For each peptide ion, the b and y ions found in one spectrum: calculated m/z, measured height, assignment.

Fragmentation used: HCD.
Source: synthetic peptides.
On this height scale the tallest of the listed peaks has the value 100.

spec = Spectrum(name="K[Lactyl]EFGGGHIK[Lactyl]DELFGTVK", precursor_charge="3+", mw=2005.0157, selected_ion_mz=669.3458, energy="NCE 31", ms2=[
    (147.113, 36, "y1"),
    (246.181, 19, "y2"),
    (330.166, 63, "b2"),
    (347.229, 7, "y3"),
    (393.182, 12, "b7(2+)"),
    (397.226, 1, "y7(2+)"),
    (404.250, 17, "y4"),
    (477.234, 17, "b3"),
    (534.256, 1, "b4"),
    (549.783, 2, "b9(2+)"),
    (551.319, 13, "y5"),
    (554.798, 5, "y9(2+)"),
    (607.296, 4, "b10(2+)"),
    (611.340, 3, "y10(2+)"),
    (648.299, 4, "b6"),
    (664.403, 5, "y6"),
    (671.817, 6, "b11(2+)"),
    (679.869, 10, "y11(2+)"),
    (708.380, 5, "y12(2+)"),
    (728.359, 4, "b12(2+)"),
    (736.891, 6, "y13(2+)"),
    (765.402, 38, "y14(2+)"),
    (785.358, 8, "b7"),
    (793.445, 9, "y7"),
    (801.894, 1, "b13(2+)"),
    (838.936, 100, "y15(2+)"),
    (880.928, 1, "b15(2+)"),
    (898.442, 5, "b8"),
    (903.457, 25, "y16(2+)"),
    (908.472, 24, "y8"),
    (1098.558, 2, "b9"),
    (1108.589, 31, "y9"),
    (1213.585, 1, "b10"),
    (1221.672, 13, "y10"),
    (1342.627, 1, "b11"),
    (1358.731, 1, "y11"),
    (1415.753, 1, "y12"),
    (1455.711, 1, "b12"),
    (1472.774, 1, "y13"),
    (1529.796, 1, "y14")
])

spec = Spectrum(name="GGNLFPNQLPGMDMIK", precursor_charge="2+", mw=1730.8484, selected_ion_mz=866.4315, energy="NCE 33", ms2=[
    (115.050, 7, "b2"),
    (147.113, 28, "y1"),
    (229.093, 48, "b3"),
    (260.197, 6, "y2"),
    (342.177, 25, "b4"),
    (489.246, 8, "b5"),
    (622.312, 6, "y11(2+)"),
    (791.379, 100, "y7"),
    (904.463, 19, "y8"),
    (1032.522, 5, "y9"),
    (1146.565, 8, "y10"),
    (1243.617, 99, "y11"),
    (1390.686, 10, "y12"),
    (1617.813, 5, "y14")
])

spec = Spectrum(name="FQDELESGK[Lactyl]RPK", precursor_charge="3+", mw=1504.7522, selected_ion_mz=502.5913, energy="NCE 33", ms2=[
    (147.113, 23, "y1"),
    (244.166, 43, "y2"),
    (276.134, 23, "b2"),
    (329.206, 4, "y5(2+)"),
    (372.722, 24, "y6(2+)"),
    (391.161, 6, "b3"),
    (400.267, 16, "y3"),
    (437.243, 17, "y7(2+)"),
    (493.785, 30, "y8(2+)"),
    (520.204, 6, "b4"),
    (558.306, 14, "y9(2+)"),
    (600.383, 10, "y4"),
    (615.820, 72, "y10(2+)"),
    (633.288, 1, "b5"),
    (657.404, 39, "y5"),
    (679.849, 21, "y11(2+)"),
    (744.436, 100, "y6"),
    (873.479, 64, "y7"),
    (986.563, 22, "y8"),
    (1115.605, 5, "y9"),
    (1230.632, 3, "y10")
])

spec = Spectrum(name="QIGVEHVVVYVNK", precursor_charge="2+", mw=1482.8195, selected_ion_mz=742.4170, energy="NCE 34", ms2=[
    (147.113, 38, "y1"),
    (242.150, 18, "b2"),
    (261.156, 100, "y2"),
    (299.171, 12, "b3"),
    (360.224, 28, "y3"),
    (431.743, 4, "b8(2+)"),
    (479.279, 9, "y8(2+)"),
    (481.277, 7, "b9(2+)"),
    (523.287, 41, "y4"),
    (593.335, 4, "y10(2+)"),
    (621.846, 12, "y11(2+)"),
    (622.356, 31, "y5"),
    (664.341, 13, "b6"),
    (678.388, 4, "y12(2+)"),
    (721.424, 31, "y6"),
    (763.410, 18, "b7"),
    (820.493, 21, "y7"),
    (862.478, 19, "b8"),
    (957.552, 24, "y8"),
    (961.547, 25, "b9"),
    (1086.594, 21, "y9"),
    (1124.610, 16, "b10"),
    (1185.663, 5, "y10"),
    (1242.684, 34, "y11")
])

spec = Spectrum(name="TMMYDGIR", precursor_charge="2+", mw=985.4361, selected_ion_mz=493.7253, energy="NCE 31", ms2=[
    (175.119, 29, "y1"),
    (233.095, 33, "b2"),
    (288.203, 4, "y2"),
    (312.161, 3, "y5(2+)"),
    (345.224, 31, "y3"),
    (364.136, 3, "b3"),
    (377.681, 1, "y6(2+)"),
    (460.251, 15, "y4"),
    (623.315, 43, "y5"),
    (642.226, 1, "b5"),
    (754.355, 100, "y6"),
    (885.396, 5, "y7")
])

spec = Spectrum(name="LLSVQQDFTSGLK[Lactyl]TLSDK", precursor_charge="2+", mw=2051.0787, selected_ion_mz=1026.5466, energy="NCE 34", ms2=[
    (147.113, 38, "y1"),
    (227.175, 100, "b2"),
    (262.140, 21, "y2"),
    (314.207, 58, "b3"),
    (349.172, 86, "y3"),
    (462.256, 48, "y4"),
    (541.334, 10, "b5"),
    (563.304, 83, "y5"),
    (745.398, 11, "b13(2+)"),
    (763.420, 78, "y6"),
    (876.504, 17, "y7"),
    (933.525, 64, "y8"),
    (1020.557, 80, "y9"),
    (1121.605, 78, "y10"),
    (1268.673, 61, "y11"),
    (1383.700, 60, "y12"),
    (1511.759, 33, "y13"),
    (1639.817, 18, "y14"),
    (1825.918, 9, "y16")
])

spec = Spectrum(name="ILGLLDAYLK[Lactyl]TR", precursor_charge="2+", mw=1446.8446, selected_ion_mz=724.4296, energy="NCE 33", ms2=[
    (175.119, 9, "y1"),
    (227.175, 32, "b2"),
    (276.167, 8, "y2"),
    (284.197, 79, "b3"),
    (397.281, 14, "b4"),
    (476.283, 15, "y3"),
    (510.365, 1, "b5"),
    (589.367, 20, "y4"),
    (625.392, 1, "b6"),
    (696.429, 1, "b7"),
    (752.430, 30, "y5"),
    (823.467, 57, "y6"),
    (859.492, 1, "b8"),
    (938.494, 100, "y7"),
    (1051.578, 87, "y8"),
    (1164.662, 11, "y9"),
    (1221.684, 99, "y10"),
    (1334.768, 9, "y11")
])

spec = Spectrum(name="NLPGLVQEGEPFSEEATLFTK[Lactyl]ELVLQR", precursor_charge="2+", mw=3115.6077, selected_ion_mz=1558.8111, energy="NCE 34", ms2=[
    (175.119, 52, "y1"),
    (228.134, 45, "b2"),
    (303.178, 34, "y2"),
    (325.187, 19, "b3"),
    (382.208, 28, "b4"),
    (416.262, 100, "y3"),
    (495.293, 93, "b5"),
    (515.330, 48, "y4"),
    (594.361, 28, "b6"),
    (628.414, 55, "y5"),
    (722.420, 12, "b7"),
    (757.457, 49, "y6"),
    (851.462, 13, "b8"),
    (957.573, 36, "y7"),
    (1037.526, 19, "b10"),
    (1058.620, 64, "y8"),
    (1205.689, 87, "y9"),
    (1318.773, 46, "y10"),
    (1419.821, 36, "y11"),
    (1445.248, 10, "y25(2+)"),
    (1490.858, 50, "y12"),
    (1619.900, 29, "y13"),
    (1748.943, 17, "y14"),
    (1835.975, 22, "y15")
])

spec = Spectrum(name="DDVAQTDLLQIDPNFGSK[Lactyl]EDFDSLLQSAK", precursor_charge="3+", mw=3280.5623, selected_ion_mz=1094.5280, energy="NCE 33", ms2=[
    (147.113, 100, "y1"),
    (218.150, 41, "y2"),
    (231.061, 90, "b2"),
    (305.182, 21, "y3"),
    (330.130, 23, "b3"),
    (401.167, 21, "b4"),
    (546.325, 28, "y5"),
    (1008.536, 28, "y9"),
    (1123.563, 23, "y10"),
    (1539.754, 38, "y13"),
    (1596.775, 21, "y14")
])